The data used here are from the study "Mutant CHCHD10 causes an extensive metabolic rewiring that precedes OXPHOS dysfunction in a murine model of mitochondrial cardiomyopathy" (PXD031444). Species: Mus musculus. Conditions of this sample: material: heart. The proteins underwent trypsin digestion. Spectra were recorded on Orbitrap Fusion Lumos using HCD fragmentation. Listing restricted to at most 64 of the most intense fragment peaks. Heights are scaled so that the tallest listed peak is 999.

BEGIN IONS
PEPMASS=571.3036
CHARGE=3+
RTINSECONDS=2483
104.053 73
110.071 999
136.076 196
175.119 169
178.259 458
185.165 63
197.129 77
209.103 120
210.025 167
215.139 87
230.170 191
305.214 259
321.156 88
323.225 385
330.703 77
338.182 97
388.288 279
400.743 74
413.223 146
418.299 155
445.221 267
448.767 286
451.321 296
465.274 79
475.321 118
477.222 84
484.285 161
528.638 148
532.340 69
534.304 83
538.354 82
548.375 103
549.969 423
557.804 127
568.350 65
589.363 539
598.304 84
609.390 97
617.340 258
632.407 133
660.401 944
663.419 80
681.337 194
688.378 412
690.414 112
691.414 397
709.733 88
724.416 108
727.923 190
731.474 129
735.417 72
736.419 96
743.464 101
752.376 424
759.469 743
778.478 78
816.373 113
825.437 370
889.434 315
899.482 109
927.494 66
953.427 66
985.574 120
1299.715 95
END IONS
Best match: [+304.2071]-LGNAVHAM[+15.9949]IM[+15.9949]YR
ID confidence: confident
Calculated mass: 1710.8870 Da | Mass error: +1.1 ppm | Cleavages seen: 10 of 11 | Protein: Carnitine O-palmitoyltransferase 1, muscle isoform (Cpt1b, Q924X2) | Protein positions: 274-285 | Neutral mass: 1710.889 Da | Residues whose order the peaks leave open: I9-M10
Peak labels: 110.071 (imm H), 660.401 (b4), 759.469 (b5), 589.363 (b3), 752.376 (y6-64), 549.969 (precursor-64^3), 889.434 (y7-64), 448.767 (b6^2), 445.221 (y7-64^2), 305.214 (cleaved tag), 136.076 (imm Y), 681.337 (y5-64), 175.119 (y1), 484.285 (b7^2), 418.299 (b1), 632.407 (a4), 731.474 (a5), 557.804 (b8^2), 475.321 (b2), 816.373 (y6), 338.182 (y2), 321.156 (y2-17), 477.222 (y7^2), 598.304 (y4), 534.304 (y4-64), 104.053 (imm M), 953.427 (y7)